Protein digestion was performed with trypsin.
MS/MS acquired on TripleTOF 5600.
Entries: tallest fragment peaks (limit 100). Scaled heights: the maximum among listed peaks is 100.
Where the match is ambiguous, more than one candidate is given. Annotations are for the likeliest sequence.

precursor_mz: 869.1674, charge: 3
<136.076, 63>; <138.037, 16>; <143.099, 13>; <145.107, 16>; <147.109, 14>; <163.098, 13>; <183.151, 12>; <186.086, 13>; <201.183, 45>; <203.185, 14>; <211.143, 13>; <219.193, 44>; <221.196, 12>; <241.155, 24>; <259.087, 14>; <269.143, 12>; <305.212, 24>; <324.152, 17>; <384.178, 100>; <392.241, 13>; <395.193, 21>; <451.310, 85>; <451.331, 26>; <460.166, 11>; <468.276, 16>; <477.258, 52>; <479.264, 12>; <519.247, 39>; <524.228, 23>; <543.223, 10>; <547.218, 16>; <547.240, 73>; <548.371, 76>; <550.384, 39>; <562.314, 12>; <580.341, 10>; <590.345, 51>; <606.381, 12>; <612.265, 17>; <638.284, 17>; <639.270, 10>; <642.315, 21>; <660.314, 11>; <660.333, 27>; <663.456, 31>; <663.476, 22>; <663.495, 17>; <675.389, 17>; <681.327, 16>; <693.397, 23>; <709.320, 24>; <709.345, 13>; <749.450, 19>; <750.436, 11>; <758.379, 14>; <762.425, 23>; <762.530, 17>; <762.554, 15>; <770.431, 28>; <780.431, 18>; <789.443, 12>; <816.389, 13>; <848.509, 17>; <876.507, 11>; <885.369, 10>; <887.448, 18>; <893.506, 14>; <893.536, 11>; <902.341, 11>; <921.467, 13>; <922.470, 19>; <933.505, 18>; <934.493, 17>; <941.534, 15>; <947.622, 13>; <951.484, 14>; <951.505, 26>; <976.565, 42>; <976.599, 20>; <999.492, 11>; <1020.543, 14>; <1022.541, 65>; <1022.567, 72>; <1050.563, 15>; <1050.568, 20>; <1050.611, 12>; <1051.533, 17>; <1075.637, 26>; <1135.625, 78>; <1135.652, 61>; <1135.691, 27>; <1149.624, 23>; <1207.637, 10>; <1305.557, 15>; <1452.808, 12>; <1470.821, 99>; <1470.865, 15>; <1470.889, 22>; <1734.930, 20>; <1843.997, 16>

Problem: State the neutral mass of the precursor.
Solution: 2604.480 Da = 3 × (m/z − 1.00728).

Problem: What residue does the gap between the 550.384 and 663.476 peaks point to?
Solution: gap=113.092; residue=leucine or isoleucine (L/I); residue mass=113.084

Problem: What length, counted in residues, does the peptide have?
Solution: A total of 19 residues.

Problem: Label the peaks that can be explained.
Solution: 305.212 [tag ion], 392.241 [b1], 451.310 [y1], 550.384 [y2], 562.314 [b3-18], 663.476 [y3], 675.389 [b4-18], 693.397 [b4], 762.425 [b5-18], 762.530 [y4], 780.431 [b5], 893.536 [b6], 947.622 [y6], 1022.567 [b7], 1135.652 [b8], 1452.808 [y11-18], 1470.865 [y11]

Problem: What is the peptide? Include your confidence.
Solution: [+304.2054]-SSTISLELPPEAENAVLVK[+304.2054]
How sure: very high

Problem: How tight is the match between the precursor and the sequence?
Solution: Computed m/z 869.1685, giving -1.2 ppm error.

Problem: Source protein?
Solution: 2-alkenal reductase (NADP(+)-dependent) (Ahy_B09g099644, A0A444XUB9), residues 28 to 46 (not unique: other genes encoding it, 1).

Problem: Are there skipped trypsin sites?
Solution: Zero.

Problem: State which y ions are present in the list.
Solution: y1, y2, y3, y4, y6 and y11.